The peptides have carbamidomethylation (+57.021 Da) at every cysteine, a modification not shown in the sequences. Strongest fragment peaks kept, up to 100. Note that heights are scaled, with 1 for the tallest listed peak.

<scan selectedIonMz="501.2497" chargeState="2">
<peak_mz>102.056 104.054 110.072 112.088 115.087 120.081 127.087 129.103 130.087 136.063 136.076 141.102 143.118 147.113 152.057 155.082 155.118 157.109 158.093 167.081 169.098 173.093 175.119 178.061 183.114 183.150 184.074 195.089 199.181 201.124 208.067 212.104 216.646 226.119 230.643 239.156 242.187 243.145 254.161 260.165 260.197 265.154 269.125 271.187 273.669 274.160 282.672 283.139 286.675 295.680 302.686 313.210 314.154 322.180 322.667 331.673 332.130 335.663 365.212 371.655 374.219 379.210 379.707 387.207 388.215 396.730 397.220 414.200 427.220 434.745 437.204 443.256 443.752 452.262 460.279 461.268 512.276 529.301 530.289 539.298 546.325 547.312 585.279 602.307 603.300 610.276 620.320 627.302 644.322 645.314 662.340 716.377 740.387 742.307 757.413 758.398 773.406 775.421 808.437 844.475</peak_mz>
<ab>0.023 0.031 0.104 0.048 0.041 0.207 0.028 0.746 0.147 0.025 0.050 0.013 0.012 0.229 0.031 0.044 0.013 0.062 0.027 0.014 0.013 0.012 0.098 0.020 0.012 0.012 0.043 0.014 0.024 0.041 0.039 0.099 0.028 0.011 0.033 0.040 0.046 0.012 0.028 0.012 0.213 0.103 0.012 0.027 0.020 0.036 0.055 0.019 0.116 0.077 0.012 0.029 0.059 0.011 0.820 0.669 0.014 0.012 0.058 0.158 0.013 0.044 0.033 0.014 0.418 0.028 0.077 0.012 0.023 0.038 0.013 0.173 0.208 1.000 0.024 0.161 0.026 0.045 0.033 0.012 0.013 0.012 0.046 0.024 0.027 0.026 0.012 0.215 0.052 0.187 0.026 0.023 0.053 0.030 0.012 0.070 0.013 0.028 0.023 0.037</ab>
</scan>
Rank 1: RRFS(ph)DLK (prob. 0.99)
Mods: phosphorylation on S4
Calculated monoisotopic mass: 1000.4855 Da
Mass error: -0.7 ppm
Intensity explained: 49%
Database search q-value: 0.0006
Protein: Glucose-6-phosphate 1-dehydrogenase (NCU09111, Q7RV86)
Protein positions: 408-414
Neutral mass: 1000.485 Da
Matched peaks:
147.113 → y1+
260.197 → y2+
313.210 → b2+
460.279 → b3+
742.307 → b5+
371.655 → b5++
129.103 → y1-H2O+
130.087 → y1-NH3+
242.187 → y2-H2O+
443.256 → b3-NH3+
529.301 → b4-H3PO4+
265.154 → b4-H3PO4++
644.322 → b5-H3PO4+
322.667 → b5-H3PO4++
757.413 → b6-H3PO4+
379.210 → b6-H3PO4++
452.262 → p-H3PO4++
112.088 → imm. R-NH3
120.081 → imm. F

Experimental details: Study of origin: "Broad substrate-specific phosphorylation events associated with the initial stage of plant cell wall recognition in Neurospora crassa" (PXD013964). The sample was prepared from Neurospora crassa. Recorded for this sample: strain: FGSC 2489; genotype: wild type; medium: Vogel's salts, pre-grown on 2% sucrose; treatment: D-xylose; dose: 2 mM; time: 2 minute; extract: IMAC phosphopeptide enrichment. The digestion used trypsin. What were the spectra measured on? Q Exactive.